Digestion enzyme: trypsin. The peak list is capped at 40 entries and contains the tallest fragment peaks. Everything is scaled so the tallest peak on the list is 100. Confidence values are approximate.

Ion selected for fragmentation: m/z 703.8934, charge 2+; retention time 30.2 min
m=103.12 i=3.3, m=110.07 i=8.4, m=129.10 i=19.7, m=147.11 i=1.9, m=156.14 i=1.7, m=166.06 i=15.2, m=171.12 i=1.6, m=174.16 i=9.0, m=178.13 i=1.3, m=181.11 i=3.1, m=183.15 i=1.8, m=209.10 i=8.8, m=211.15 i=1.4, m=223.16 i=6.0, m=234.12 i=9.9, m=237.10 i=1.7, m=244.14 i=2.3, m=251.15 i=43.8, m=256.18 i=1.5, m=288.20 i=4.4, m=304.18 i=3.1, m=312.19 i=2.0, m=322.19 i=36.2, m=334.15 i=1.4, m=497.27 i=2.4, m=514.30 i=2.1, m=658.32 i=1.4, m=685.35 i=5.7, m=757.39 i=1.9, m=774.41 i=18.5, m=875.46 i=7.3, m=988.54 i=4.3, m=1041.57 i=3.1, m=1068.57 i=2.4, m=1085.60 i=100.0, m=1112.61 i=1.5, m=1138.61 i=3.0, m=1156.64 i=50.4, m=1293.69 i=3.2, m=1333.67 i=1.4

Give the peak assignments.
110.07 (H immonium); 181.11 (internal-HA-CO); 209.10 (internal-HA); 223.16 (a2); 251.15 (b2); 288.20 (y2); 304.18 (b3-H2O); 312.19 (internal-PLT); 322.19 (b3); 497.27 (y4-NH3); 514.30 (y4); 757.39 (y6-NH3); 774.41 (y6); 875.46 (y7); 988.54 (y8); 1068.57 (y9-NH3); 1085.60 (y9); 1156.64 (y10); 1293.69 (y11)

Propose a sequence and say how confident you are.
IHAPLTPYPELR [0.99]

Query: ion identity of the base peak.
m/z 1085.60 is identified as y9, representing the last 9 residues (PLTPYPELR), charge 1+.

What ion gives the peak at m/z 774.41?
The ion at m/z 774.41 is y6, corresponding to the last 6 residues (PYPELR), charge 1+.

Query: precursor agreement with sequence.
m/z calculated: 703.8932. Resulting error: +0.3 ppm.

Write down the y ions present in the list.
y2, y4, y6, y7, y8, y9, y10 and y11.